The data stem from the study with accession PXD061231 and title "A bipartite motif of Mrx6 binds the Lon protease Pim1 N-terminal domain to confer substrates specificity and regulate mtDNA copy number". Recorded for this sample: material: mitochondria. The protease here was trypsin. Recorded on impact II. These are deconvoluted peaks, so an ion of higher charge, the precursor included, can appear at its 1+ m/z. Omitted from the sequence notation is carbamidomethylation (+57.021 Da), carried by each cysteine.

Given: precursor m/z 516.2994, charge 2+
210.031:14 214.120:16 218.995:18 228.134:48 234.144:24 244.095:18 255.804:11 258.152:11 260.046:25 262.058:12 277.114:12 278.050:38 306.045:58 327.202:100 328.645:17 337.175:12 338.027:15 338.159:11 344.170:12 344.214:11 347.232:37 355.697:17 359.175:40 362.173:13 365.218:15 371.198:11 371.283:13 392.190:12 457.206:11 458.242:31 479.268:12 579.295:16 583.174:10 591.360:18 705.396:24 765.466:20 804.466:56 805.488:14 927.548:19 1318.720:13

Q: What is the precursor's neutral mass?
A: A neutral mass of 1030.584 Da follows from (m/z − 1.00728) × 2.

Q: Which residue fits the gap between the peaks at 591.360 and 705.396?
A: The observed gap, 114.036, agrees with the residue mass of asparagine (N), 114.043.

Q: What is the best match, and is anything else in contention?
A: NIVNLMISK (confidence 98%)

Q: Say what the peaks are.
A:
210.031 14 unassigned
214.120 16 unassigned
218.995 18 unassigned
228.134 48 b2
234.144 24 y2
244.095 18 unassigned
255.804 11 unassigned
258.152 11 unassigned
260.046 25 unassigned
262.058 12 unassigned
277.114 12 unassigned
278.050 38 unassigned
306.045 58 unassigned
327.202 100 b3
328.645 17 unassigned
337.175 12 unassigned
338.027 15 unassigned
338.159 11 unassigned
344.170 12 unassigned
344.214 11 unassigned
347.232 37 y3
355.697 17 unassigned
359.175 40 int. NLM
362.173 13 unassigned
365.218 15 unassigned
371.198 11 unassigned
371.283 13 unassigned
392.190 12 unassigned
457.206 11 unassigned
458.242 31 int. VNLM
479.268 12 unassigned
579.295 16 unassigned
583.174 10 unassigned
591.360 18 y5
705.396 24 y6
765.466 20 unassigned
804.466 56 y7
805.488 14 unassigned
927.548 19 unassigned
1318.720 13 unassigned

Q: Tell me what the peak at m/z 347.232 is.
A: At m/z 347.232: y3, corresponding to the last 3 residues (ISK), charge 1+.

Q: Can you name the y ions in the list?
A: y2, y3, y5, y6 and y7.

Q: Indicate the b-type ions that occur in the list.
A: b2 and b3.